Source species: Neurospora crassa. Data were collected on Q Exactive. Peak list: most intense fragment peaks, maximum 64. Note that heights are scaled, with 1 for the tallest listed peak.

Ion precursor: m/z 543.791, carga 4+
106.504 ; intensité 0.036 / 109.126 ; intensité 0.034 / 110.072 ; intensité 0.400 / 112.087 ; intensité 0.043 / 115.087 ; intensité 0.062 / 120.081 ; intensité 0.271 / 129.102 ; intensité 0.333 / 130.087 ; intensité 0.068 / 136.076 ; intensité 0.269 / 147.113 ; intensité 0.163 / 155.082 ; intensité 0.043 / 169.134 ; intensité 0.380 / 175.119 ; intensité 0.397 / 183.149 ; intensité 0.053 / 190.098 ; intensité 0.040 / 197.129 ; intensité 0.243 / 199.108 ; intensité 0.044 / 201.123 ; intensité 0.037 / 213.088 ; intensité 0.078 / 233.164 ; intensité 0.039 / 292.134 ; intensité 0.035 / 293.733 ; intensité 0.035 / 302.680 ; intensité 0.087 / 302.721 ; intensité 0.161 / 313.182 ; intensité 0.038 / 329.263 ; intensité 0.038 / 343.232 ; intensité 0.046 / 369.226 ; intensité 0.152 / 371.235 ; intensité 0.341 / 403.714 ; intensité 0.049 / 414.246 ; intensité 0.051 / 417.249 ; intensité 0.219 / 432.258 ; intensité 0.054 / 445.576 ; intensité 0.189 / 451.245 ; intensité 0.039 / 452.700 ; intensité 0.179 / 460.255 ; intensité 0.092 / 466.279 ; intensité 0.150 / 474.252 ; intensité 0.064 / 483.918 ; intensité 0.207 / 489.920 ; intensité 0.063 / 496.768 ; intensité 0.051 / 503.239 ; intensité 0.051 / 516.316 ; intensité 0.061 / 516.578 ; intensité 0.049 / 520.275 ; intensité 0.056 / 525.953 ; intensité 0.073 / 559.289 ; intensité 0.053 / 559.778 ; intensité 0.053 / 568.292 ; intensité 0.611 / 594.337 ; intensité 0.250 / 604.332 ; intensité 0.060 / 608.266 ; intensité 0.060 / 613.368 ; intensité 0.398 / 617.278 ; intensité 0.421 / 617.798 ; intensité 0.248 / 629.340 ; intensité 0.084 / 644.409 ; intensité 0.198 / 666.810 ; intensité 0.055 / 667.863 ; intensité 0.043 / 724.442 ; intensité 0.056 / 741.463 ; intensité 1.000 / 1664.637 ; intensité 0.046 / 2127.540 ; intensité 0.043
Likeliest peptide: KREPT(ph)PDLTDVVPVIERK (confident, 99%)
Modifications: phosphorylation on T5; Formula: C92H159N26O32P; Share of listed intensity explained: 50%; Backbone bonds with an ion: 8 of 17; Precursor neutral mass: 2171.135 Da
Fragment ions:
106.504 ; intensité 0.036 (?) / 109.126 ; intensité 0.034 (?) / 110.072 ; intensité 0.400 (?) / 112.087 ; intensité 0.043 (imm. R-NH3) / 115.087 ; intensité 0.062 (?) / 120.081 ; intensité 0.271 (?) / 129.102 ; intensité 0.333 (y1-H2O) / 130.087 ; intensité 0.068 (y1-NH3) / 136.076 ; intensité 0.269 (?) / 147.113 ; intensité 0.163 (y1) / 155.082 ; intensité 0.043 (?) / 169.134 ; intensité 0.380 (VP-CO internal) / 175.119 ; intensité 0.397 (?) / 183.149 ; intensité 0.053 (?) / 190.098 ; intensité 0.040 (?) / 197.129 ; intensité 0.243 (VP internal) / 199.108 ; intensité 0.044 (?) / 201.123 ; intensité 0.037 (?) / 213.088 ; intensité 0.078 (PD internal) / 233.164 ; intensité 0.039 (?) / 292.134 ; intensité 0.035 (?) / 293.733 ; intensité 0.035 (?) / 302.680 ; intensité 0.087 (?) / 302.721 ; intensité 0.161 (?) / 313.182 ; intensité 0.038 (?) / 329.263 ; intensité 0.038 (?) / 343.232 ; intensité 0.046 (?) / 369.226 ; intensité 0.152 (?) / 371.235 ; intensité 0.341 (y6++) / 403.714 ; intensité 0.049 (b7-H3PO4++) / 414.246 ; intensité 0.051 (b3) / 417.249 ; intensité 0.219 (?) / 432.258 ; intensité 0.054 (y3) / 445.576 ; intensité 0.189 (?) / 451.245 ; intensité 0.039 (?) / 452.700 ; intensité 0.179 (b7++) / 460.255 ; intensité 0.092 (b8-H3PO4++) / 466.279 ; intensité 0.150 (?) / 474.252 ; intensité 0.064 (?) / 483.918 ; intensité 0.207 (?) / 489.920 ; intensité 0.063 (?) / 496.768 ; intensité 0.051 (?) / 503.239 ; intensité 0.051 (?) / 516.316 ; intensité 0.061 (?) / 516.578 ; intensité 0.049 (?) / 520.275 ; intensité 0.056 (?) / 525.953 ; intensité 0.073 (?) / 559.289 ; intensité 0.053 (?) / 559.778 ; intensité 0.053 (?) / 568.292 ; intensité 0.611 (b10-H3PO4++) / 594.337 ; intensité 0.250 (b5-H3PO4) / 604.332 ; intensité 0.060 (?) / 608.266 ; intensité 0.060 (?) / 613.368 ; intensité 0.398 (?) / 617.278 ; intensité 0.421 (b10++) / 617.798 ; intensité 0.248 (?) / 629.340 ; intensité 0.084 (?) / 644.409 ; intensité 0.198 (y5) / 666.810 ; intensité 0.055 (b11++) / 667.863 ; intensité 0.043 (?) / 724.442 ; intensité 0.056 (y6-NH3) / 741.463 ; intensité 1.000 (y6) / 1664.637 ; intensité 0.046 (?) / 2127.540 ; intensité 0.043 (?)